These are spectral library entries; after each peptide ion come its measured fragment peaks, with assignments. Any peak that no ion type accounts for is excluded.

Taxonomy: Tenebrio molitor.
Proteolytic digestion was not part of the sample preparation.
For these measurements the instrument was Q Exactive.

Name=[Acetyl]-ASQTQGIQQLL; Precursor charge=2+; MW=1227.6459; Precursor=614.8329
#m/z (Th),rel_int (%),Ion
86.0970,100.0,imm(L/I)
101.0714,28.1,imm(Q)
216.0978,20.8,int. SQ
245.1862,20.7,y2+
132.1019,17.7,y1+
257.1245,17.2,int. QQ
329.1479,16.7,b3+
430.1935,16.5,b4+
114.0554,15.6,b1+
710.3470,14.8,b7-H2O+
728.3582,10.3,b7+
311.1352,10.0,b3-H2O+
597.2603,9.3,b6-H2O+
412.1826,8.9,b4-H2O+
984.4742,8.2,b9+
427.2290,7.8,int. QGIQ
355.2339,7.4,y3-H2O+
201.0869,6.8,b2+
966.4648,6.5,b9-H2O+
540.2415,6.4,b5-H2O+
299.1714,6.1,int. QGI
198.0874,5.9,int. SQ-H2O
838.4061,5.2,b8-H2O+
483.2935,4.9,y4-H2O+
299.1351,4.8,int. SQT-H2O
317.1458,4.3,int. SQT
370.2093,4.3,int. IQQ
242.1499,4.3,int. IQ
373.2455,3.7,y3+
501.3044,3.6,y4+
230.1136,3.2,int. QT
86.0606,3.0,a1+
558.2516,2.9,b5+
400.2196,2.7,int. TQGI
287.1348,2.7,int. TQG
212.1030,2.4,int. QT-H2O
171.1129,2.2,int. GI
484.2743,2.2,y4-NH3+
445.2030,1.9,int. SQTQ
900.5070,1.8,y8+
356.2169,1.8,y3-NH3+
799.4620,1.8,y7+
P(correct): 99%

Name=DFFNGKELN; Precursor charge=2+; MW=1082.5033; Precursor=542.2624
#m/z (Th),rel_int (%),Ion
235.1080,100.0,a2+
120.0812,64.2,imm(F)
86.0970,56.5,imm(L/I)
133.0610,35.9,y1+
263.1030,32.4,b2+
674.3473,25.9,y6+
821.4167,25.0,y7+
560.3042,18.5,y5+
88.0398,10.2,a1+
84.0816,9.8,imm(K-NH3)
87.0560,8.3,imm(N)
838.3756,8.1,b7+
804.3903,7.0,y7-NH3+
262.1190,6.3,int. FN
657.3175,6.2,y6-NH3+
429.2080,6.1,int. NGKE
186.1239,5.0,int. GK
951.4567,4.7,b8+
428.2511,3.3,int. GKEL
371.2297,3.1,int. KEL
228.1345,3.0,y2-H2O+
225.1235,2.9,int. EL-H2O
410.1718,2.7,b3+
243.1339,2.7,int. EL
319.1401,2.6,int. FNG
503.2828,2.6,y4+
84.0450,2.5,imm(E-H2O)
246.1453,2.1,y2+
315.1670,1.8,int. GKE
P(correct): 99%